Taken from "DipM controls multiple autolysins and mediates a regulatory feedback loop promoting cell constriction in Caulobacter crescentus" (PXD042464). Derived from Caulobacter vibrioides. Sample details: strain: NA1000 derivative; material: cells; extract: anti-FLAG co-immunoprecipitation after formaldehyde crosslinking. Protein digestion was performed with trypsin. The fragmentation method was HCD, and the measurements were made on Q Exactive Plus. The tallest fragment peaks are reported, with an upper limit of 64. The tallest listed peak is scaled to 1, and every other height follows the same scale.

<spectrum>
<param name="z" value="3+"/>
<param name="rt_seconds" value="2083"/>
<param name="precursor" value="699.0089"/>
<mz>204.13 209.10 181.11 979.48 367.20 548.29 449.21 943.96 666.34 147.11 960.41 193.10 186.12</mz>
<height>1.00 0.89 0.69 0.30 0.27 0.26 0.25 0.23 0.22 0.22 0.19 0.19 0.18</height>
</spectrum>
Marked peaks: 147.11 = y1+, 204.13 = y2+, 367.20 = y3+, 666.34 = y6+, 943.96 = y17++, 979.48 = y18++, 209.10 = b2+, 186.12 = y2-H2O+, 181.11 = a2+
Peptide matches:
1. HADGSTFDEVTRLPTTYGK: probable, 90%
Modified residues: none | Chemical formula: C91H139N25O32 | Calculated mass: 2094.0018 Da | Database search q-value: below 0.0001 | Protein: Methylcrotonyl-CoA carboxylase biotin-containing subunit (CCNA_02250, A0A0H3C9X8) | Protein positions: 533-551 | Observed mass: 2094.005 Da | Residues the ladder does not order: D3-L13, P14-T16